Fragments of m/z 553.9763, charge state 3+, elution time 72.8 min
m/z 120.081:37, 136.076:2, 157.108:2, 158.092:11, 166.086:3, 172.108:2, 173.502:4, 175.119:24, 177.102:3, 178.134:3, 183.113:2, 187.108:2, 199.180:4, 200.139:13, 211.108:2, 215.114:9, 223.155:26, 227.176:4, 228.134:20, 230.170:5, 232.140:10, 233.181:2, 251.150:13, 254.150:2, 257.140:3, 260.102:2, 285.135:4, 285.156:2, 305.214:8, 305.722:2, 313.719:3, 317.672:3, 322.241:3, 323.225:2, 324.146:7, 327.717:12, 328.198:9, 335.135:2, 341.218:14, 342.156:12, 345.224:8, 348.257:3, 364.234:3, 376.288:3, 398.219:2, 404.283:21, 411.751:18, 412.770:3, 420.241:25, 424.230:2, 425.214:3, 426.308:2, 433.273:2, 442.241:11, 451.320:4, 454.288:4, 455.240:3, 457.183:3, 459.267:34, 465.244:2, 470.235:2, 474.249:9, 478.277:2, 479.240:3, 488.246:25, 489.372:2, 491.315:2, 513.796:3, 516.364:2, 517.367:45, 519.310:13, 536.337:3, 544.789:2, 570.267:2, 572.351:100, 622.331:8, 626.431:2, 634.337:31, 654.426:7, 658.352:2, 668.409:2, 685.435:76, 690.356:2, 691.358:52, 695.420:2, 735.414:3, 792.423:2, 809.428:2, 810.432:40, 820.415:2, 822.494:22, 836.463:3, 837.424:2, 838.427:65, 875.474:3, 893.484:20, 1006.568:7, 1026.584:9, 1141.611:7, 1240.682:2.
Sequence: [+304.2071]-DVDGFHIINIGR
Confidence in the match: confident
Modified residues: a TMTpro tag on the N-terminus
Chemical formula: C68[13C]7H119N19[15N]2O21
Monoisotopic mass: 1658.9065 Da
Precursor error: +0.3 ppm
Cleavages seen: 11 of 11
Assignments:
ion	m/z
imm. F	120.081
y1-H2O	157.108
y1-NH3	158.092
y1	175.119
internal II-CO	199.180
internal IN-CO	200.139
y2-NH3	215.114
internal HI-CO	223.155
internal II	227.176
internal IN	228.134
y2	232.140
internal HI	251.150
internal FH-CO	257.140
internal FH	285.135
internal NIG	285.156
intact tag	305.214
y3-NH3	328.198
internal IIN	341.218
internal GFH	342.156
y3	345.224
internal HII	364.234
internal FHI	398.219
y7++	411.751
b1	420.241
y4-NH3	442.241
internal GFHI	455.240
internal DGFH	457.183
y4	459.267
internal HIIN	478.277
b6-H2O++	479.240
b6++	488.246
a2	491.315
y9++	513.796
b2	519.310
b7++	544.789
y5	572.351
b3	634.337
b9++	658.352
y6-NH3	668.409
y6	685.435
b4	691.358
a5	810.432
b5-H2O	820.415
y7	822.494
b5	838.427
y9	1026.584
y10	1141.611
y11	1240.682

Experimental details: Origin (species): Rattus norvegicus. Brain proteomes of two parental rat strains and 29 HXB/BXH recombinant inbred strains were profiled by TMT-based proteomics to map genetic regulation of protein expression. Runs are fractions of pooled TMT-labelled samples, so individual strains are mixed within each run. Sample conditions: material: whole brain. Digestion of the proteins employed trypsin. Instrument: Orbitrap Fusion (fragmentation by HCD).